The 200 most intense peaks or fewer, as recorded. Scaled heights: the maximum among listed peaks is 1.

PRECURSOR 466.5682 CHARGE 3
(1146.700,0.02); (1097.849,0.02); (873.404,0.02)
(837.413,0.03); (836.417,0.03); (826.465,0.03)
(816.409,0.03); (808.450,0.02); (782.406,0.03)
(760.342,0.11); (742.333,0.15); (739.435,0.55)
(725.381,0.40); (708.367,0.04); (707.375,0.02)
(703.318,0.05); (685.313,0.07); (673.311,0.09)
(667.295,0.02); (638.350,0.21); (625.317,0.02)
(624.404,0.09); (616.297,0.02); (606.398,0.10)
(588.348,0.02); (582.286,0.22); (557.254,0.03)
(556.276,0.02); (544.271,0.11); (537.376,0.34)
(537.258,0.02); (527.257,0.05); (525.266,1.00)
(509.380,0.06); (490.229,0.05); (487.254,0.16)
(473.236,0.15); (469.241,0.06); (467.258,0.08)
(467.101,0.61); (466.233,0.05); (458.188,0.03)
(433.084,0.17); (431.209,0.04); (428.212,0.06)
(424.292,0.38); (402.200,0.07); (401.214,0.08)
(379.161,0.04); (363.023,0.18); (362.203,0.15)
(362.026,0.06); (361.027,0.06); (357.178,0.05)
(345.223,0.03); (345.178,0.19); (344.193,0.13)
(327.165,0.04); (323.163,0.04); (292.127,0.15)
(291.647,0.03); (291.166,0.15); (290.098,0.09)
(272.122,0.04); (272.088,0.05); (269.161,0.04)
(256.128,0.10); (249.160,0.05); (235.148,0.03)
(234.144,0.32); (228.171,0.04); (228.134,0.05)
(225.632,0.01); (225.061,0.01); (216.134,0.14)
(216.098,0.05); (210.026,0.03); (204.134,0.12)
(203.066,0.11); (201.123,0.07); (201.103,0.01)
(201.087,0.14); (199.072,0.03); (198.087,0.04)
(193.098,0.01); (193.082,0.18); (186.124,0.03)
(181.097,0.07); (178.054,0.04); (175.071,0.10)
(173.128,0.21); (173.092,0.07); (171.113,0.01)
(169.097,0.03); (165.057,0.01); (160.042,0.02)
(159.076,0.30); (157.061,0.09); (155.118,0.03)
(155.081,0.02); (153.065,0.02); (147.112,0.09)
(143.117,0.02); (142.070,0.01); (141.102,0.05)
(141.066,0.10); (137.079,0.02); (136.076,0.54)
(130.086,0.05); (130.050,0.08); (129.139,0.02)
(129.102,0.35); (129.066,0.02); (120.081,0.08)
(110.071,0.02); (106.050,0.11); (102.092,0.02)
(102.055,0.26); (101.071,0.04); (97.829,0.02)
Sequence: TDKGFEISTQSGK
Confidence: 90%
Alternative assignments: none close
Mods: none; Calculated monoisotopic mass: 1396.6834 Da; Mass error: -0.5 ppm; Share of listed intensity explained: 14%; Cleavages seen: 5 of 12; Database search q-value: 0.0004; Protein match: Pyridine nucleotide-disulfide oxidoreductase (BKM63_16540, A0A1J7C5J6); Taxon: Flavobacterium johnsoniae; Observed mass: 1396.683 Da; Order not shown by the fragments: T1-K3, F5-Q10
Fragment annotation: immonium Q 101.071; immonium E 102.055; immonium F 120.081; y1-H2O 129.102; y1-NH3 130.086; y1 147.112; b3++ 173.092; y2-H2O 186.124; b2-H2O 199.072; y2 204.134; y3 291.166; b3-H2O 327.165; b3 345.178; y4-H2O 401.214; b4 402.200; b8-NH3++ 431.209; y10++ 527.257

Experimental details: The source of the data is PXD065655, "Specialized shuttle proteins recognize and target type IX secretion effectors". Sample source (organism): Flavobacterium johnsoniae. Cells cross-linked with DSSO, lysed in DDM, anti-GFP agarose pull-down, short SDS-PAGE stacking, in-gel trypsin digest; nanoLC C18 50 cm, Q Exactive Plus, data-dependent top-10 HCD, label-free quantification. Sample conditions: strain: CJ1827 (streptomycin-resistant derivative of ATCC 17061); material: cell lysate; medium: Casitone Yeast Extract (CYE); extract: anti-GFP co-immunoprecipitation after DSSO cross-linking. The protease here was trypsin. The peptides were measured on Q Exactive Plus. Peaks come from MaxQuant's processed lists, in which most multiply charged fragments are given as 1+.